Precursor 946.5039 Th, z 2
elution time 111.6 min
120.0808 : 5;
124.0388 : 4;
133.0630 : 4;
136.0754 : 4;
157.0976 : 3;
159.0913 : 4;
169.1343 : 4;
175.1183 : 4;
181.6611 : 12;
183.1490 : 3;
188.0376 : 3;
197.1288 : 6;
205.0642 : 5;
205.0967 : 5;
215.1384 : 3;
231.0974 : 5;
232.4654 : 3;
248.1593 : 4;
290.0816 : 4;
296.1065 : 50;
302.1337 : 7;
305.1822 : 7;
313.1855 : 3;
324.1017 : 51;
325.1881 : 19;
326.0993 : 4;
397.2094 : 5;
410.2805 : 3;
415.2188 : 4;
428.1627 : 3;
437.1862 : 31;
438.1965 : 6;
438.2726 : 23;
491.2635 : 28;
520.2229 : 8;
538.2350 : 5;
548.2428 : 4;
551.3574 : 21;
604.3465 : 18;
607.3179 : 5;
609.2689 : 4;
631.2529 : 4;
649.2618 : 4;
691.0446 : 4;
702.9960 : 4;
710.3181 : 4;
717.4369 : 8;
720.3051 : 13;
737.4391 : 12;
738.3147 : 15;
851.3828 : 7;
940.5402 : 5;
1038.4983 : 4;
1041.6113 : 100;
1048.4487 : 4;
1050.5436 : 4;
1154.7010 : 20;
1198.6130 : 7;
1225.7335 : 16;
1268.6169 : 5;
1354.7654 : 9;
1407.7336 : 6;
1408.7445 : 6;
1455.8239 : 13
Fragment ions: 248.1593 y2 +TK, 305.1822 y3 +G, 491.2635 y4 +W, 604.3465 y5 +I, 717.4369 y6 +I, 1041.6113 y9 +PVQ, 1154.7010 y10 +I, 1225.7335 y11 +A, 1354.7654 y12 +E, 1455.8239 y13 +T, 324.1017 b2 +C(+57.02)Y, 437.1862 b3 +L, 538.2350 b4 +T, 738.3147 b6 +EA, 520.2229 b4-H2O, 649.2618 b5-H2O, 720.3051 b6-H2O, 296.1065 a2, 710.3181 a6, 169.1343 internal PV-CO, 197.1288 internal PV, 215.1384 internal LT, 231.0974 internal TE, 302.1337 internal TEA, 325.1881 internal PVQ, 415.2188 internal LTEA, 438.2726 internal IPVQ, 551.3574 internal PVQII, 737.4391 internal PVQIIW, 136.0754 imm Y, 159.0913 imm W
Likeliest peptide: C(+57.02)YLTEAIPVQIIWGTK (very strong)
Calculated monoisotopic mass: 1890.9914 Da; Intensity explained: 77%; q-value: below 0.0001; Species: Mycobacterium tuberculosis; Observed mass: 1890.993 Da; Order not shown by the fragments: C1-Y2, P8-Q10, T15-K16

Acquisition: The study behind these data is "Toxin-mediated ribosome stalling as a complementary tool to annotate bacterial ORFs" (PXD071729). The specimen is from Mycobacterium tuberculosis H37Rv. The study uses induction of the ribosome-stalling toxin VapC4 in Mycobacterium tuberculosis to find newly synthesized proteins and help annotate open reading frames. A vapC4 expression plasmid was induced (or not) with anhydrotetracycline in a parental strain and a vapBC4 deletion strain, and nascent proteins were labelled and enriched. Enzyme used for proteolysis: trypsin. Mass spectrometer: Orbitrap Eclipse.